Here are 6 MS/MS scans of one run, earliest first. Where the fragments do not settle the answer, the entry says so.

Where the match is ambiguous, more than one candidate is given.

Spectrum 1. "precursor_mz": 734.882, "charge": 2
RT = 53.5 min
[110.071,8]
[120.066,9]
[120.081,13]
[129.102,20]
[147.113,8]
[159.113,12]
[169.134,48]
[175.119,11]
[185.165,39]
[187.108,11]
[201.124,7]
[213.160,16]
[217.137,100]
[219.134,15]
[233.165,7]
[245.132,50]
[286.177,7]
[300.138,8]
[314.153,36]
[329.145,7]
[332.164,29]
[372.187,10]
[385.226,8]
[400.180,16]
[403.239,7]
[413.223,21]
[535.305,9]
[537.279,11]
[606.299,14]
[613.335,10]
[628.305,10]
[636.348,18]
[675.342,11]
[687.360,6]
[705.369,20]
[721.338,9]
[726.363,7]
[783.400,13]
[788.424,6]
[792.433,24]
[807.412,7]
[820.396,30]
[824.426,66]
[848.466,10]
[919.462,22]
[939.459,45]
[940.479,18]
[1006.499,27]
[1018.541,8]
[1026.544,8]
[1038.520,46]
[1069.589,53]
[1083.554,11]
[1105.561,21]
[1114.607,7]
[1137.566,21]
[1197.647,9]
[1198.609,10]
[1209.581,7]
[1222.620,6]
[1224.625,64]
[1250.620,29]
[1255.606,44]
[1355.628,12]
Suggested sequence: IMSVVDPNHSGLVT
Estimated confidence: 99%
Other candidates: none in contention
Annotated peaks: imm(H) = 110.071, y1 = 120.066, int(SV-CO) = 159.113, int(LV-CO) = 185.165, int(SV) = 187.108, y2-H2O = 201.124, int(LV) = 213.160, a2 = 217.137, y2 = 219.134, b2 = 245.132, int(SVV) = 286.177, b3-H2O = 314.153, b3 = 332.164, b4-H2O = 413.223, int(PNHSGL) = 606.299, y6 = 613.335, b13++ = 675.342, p-NH3++ = 726.363, y8 = 824.426, y9 = 939.459, y10 = 1038.520, a12 = 1222.620, y12 = 1224.625, b12 = 1250.620

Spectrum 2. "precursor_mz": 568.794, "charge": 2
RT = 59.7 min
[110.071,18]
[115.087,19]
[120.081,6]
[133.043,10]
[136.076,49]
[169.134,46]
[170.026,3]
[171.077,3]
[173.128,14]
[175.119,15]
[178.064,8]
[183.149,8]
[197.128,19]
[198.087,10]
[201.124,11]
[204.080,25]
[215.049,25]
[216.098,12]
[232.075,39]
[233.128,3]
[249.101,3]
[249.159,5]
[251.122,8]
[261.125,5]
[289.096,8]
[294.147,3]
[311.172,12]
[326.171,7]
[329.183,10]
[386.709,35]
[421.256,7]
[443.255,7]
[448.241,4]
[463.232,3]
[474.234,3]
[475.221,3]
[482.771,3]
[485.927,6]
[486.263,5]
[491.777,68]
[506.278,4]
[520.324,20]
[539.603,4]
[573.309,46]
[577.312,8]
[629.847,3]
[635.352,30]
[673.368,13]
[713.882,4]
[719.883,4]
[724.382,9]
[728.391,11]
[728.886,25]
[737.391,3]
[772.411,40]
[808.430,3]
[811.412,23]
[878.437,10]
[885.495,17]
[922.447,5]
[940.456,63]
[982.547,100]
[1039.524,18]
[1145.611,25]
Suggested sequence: PVESFASMLR
Estimated confidence: 99%
Other candidates: none in contention
Annotated peaks: imm(F) = 120.081, a2 = 169.134, y1 = 175.119, b2 = 197.128, b3 = 326.171, y4 = 506.278, y5 = 577.312, y6 = 724.382, y7 = 811.412, y8-H2O = 922.447, y8 = 940.456, y9 = 1039.524

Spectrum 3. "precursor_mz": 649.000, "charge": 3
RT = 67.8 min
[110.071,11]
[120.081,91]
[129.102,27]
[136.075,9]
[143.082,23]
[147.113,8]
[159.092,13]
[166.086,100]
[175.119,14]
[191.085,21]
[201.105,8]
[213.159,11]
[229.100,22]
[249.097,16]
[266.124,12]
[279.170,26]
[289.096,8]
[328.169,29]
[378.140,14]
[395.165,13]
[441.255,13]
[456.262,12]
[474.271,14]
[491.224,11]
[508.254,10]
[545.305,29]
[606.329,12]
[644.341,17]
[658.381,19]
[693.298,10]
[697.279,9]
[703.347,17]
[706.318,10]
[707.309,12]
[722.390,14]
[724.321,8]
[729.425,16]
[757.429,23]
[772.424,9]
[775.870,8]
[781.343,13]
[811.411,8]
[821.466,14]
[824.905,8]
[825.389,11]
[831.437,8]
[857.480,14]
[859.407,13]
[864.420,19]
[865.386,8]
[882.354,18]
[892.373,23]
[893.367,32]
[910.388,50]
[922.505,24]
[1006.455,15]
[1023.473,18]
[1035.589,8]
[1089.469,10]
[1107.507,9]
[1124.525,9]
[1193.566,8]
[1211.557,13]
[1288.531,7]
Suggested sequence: QHEITDGEITSKPMVLF
Estimated confidence: 99%
Other candidates: none in contention
Annotated peaks: imm(H) = 110.071, imm(F) = 120.081, y1 = 166.086, int(PM-CO) = 201.105, int(VL) = 213.159, int(PM) = 229.100, b2-NH3 = 249.097, b2 = 266.124, y2 = 279.170, int(PMV) = 328.169, b3-NH3 = 378.140, b3 = 395.165, int(PMVL) = 441.255, int(KPMV) = 456.262, b4-NH3 = 491.224, b4 = 508.254, y5 = 606.329, b6-H2O = 706.318, b6-NH3 = 707.309, b6 = 724.321, b14-NH3++ = 775.870, b7 = 781.343, y7 = 821.466, b15-H2O++ = 824.905, b15-NH3++ = 825.389, y15-H2O++ = 831.437, b8-H2O = 892.373, b8-NH3 = 893.367, b8 = 910.388, y8 = 922.505, b9-NH3 = 1006.455, b9 = 1023.473, y9 = 1035.589, b10-NH3 = 1107.507, b10 = 1124.525, b11-H2O = 1193.566, b11 = 1211.557

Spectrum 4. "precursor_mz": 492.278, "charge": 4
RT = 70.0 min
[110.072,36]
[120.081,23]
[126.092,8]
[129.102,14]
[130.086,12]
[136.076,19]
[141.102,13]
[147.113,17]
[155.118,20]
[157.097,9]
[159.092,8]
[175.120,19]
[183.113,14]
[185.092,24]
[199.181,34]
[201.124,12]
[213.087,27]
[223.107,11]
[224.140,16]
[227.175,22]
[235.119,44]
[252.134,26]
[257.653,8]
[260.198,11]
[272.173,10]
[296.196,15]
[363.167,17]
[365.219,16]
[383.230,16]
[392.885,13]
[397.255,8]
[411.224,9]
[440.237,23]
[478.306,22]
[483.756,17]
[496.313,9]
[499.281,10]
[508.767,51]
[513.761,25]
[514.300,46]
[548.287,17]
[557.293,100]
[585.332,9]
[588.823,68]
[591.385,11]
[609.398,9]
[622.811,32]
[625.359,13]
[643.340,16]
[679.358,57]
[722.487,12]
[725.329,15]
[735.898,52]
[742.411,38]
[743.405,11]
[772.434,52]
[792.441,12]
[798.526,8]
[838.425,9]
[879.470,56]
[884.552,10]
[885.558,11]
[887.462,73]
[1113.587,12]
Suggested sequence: LSS[Dehydrated]LIILMPHHVEPLER
Estimated confidence: 70%
Other candidates: LS[Dehydrated]SLIILMPHHVEPLER 20%
Annotated peaks (best match): imm(H) = 110.072, y1 = 175.120, b2-H2O = 183.113, int(LI-CO) = 199.181, b2 = 201.124, int(LI) = 227.175, int(PH) = 235.119, b3-H2O = 252.134, y4++ = 257.653, int(S[Dehydrated]LI) = 296.196, b4-H2O = 365.219, b4 = 383.230, y7++ = 440.237, b5-H2O = 478.306, b5 = 496.313, y8++ = 508.767, y4 = 514.300, y9-H2O++ = 548.287, y9++ = 557.293, b6-H2O = 591.385, b6 = 609.398, y10++ = 622.811, y5 = 643.340, y11++ = 679.358, b7 = 722.487, y12++ = 735.898, y6 = 742.411, y13++ = 792.441, y7 = 879.470, y9 = 1113.587

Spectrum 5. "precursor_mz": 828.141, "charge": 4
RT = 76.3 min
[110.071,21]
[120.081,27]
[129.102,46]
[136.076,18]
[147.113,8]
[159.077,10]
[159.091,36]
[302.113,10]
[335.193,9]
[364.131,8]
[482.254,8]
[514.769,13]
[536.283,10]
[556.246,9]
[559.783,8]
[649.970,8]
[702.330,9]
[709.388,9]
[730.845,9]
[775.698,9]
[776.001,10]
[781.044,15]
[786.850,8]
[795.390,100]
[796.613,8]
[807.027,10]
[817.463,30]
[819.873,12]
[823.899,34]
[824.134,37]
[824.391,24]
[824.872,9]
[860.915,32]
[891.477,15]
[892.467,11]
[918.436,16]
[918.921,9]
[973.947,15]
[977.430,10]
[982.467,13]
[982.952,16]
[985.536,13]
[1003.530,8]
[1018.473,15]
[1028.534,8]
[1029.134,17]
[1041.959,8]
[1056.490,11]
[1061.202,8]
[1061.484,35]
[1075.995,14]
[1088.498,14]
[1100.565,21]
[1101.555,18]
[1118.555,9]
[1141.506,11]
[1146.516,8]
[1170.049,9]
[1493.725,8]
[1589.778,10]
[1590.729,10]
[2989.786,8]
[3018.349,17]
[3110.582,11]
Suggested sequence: KPFGNSLFHMEDGEPYCEKDYINLFSTK
Estimated confidence: 90%
Other candidates: none in contention
Annotated peaks: imm(H) = 110.071, imm(F) = 120.081, y1-H2O = 129.102, imm(Y) = 136.076, y1 = 147.113, y3 = 335.193, int(PYC) = 364.131, y4 = 482.254, b9++ = 514.769, b12++ = 702.330, y6 = 709.388, b13++ = 730.845, b14-NH3++ = 786.850, y20+++ = 807.027, y14++ = 860.915, b8 = 891.477, y8 = 985.536, b9 = 1028.534, y18++ = 1075.995, y9 = 1100.565, y19++ = 1141.506

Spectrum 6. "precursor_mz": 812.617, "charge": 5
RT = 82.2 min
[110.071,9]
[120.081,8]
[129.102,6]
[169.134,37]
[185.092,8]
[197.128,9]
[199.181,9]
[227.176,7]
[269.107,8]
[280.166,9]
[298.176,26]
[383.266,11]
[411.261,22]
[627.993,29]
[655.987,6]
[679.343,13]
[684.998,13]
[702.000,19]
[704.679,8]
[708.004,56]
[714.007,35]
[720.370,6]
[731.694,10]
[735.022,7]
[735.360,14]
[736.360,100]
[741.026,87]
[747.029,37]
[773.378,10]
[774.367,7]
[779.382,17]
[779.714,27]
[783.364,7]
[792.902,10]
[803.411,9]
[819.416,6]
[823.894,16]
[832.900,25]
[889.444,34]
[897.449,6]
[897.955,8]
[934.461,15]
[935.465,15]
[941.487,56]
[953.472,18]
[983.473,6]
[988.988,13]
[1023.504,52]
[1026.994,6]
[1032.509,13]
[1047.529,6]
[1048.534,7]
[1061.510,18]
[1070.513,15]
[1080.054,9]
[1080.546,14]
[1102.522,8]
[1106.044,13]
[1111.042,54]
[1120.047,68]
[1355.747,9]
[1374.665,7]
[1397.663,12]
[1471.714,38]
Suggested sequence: DLLHTSAPEEFHTSVLQASIPSLLPPSVDVDTC[Carbamidomethyl]EKPK selected as M+1
Estimated confidence: 90%
Other candidates: none in contention
Annotated peaks: imm(H) = 110.071, imm(F) = 120.081, y1-H2O = 129.102, int(SIP-H2O) = 280.166, int(SIP) = 298.176, int(IPSL) = 411.261, y17+++ = 627.993, b7-H2O = 720.370, y13++ = 736.360, b14-H2O++ = 774.367, b14++ = 783.364, y14++ = 792.902, b15-H2O++ = 823.894, b15++ = 832.900, b16++ = 889.444, y17++ = 941.487, b17++ = 953.472, b18++ = 988.988, b19-H2O++ = 1023.504, b19++ = 1032.509, b20-H2O++ = 1080.054, b20-NH3++ = 1080.546, y12 = 1374.665, y13 = 1471.714

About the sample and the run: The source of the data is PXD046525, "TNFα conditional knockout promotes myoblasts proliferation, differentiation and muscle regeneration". The sample originates from Mus musculus. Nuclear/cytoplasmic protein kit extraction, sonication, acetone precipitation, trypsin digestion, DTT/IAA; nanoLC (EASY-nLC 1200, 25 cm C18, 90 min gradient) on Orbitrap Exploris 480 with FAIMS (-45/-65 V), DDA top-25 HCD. Experimental condition: material: primary myoblasts; genotype: floxed control (Tnf flox); time: 2 days differentiation; extract: cytoplasmic protein fraction. Enzyme: trypsin. Note that the data were acquired on Orbitrap Exploris 480 with HCD fragmentation.